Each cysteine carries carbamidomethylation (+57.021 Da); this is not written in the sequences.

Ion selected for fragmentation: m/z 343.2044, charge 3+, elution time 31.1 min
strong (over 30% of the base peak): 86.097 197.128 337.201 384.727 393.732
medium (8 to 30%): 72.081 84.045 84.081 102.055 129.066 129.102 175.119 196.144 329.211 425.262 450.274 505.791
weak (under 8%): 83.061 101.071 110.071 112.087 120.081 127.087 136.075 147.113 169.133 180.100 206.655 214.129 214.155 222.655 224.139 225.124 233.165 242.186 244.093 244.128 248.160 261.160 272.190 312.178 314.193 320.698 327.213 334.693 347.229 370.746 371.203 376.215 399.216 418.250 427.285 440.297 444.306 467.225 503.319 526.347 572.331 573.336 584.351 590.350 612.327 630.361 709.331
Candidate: QIENVLRR
Est. probability: 99%
Mods: none; Molecular formula: C43H78N16O13; Precursor error: -2.0 ppm; Matched intensity: 62%; Measured neutral mass: 1026.591 Da
Peak assignments: imm. V at 72.081, imm. E-H2O at 84.045, imm. L/I at 86.097, a1 at 101.071, imm. E at 102.055, imm. R-NH3 at 112.087, y1 at 175.119, a2 at 214.155, y3^2+ at 222.655, b2-H2O at 224.139, b2-NH3 at 225.124, internal-EN at 244.093, y4^2+ at 272.190, y2-NH3 at 314.193, y5-NH3^2+ at 320.698, y5^2+ at 329.211, prec-H2O^3+ at 337.201, y6-H2O^2+ at 384.727, y6^2+ at 393.732, y3 at 444.306, y7^2+ at 450.274, b4-H2O at 467.225, y4-NH3 at 526.347

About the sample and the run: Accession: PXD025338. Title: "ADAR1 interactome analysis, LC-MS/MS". Origin (species): Homo sapiens. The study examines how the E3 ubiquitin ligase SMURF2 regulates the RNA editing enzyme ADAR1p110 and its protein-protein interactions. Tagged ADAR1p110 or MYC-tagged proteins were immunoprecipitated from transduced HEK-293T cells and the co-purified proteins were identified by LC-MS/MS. Sample conditions: strain: HEK-293T; material: cells. Enzymatic digestion was performed using trypsin. Setup: Q Exactive, HCD.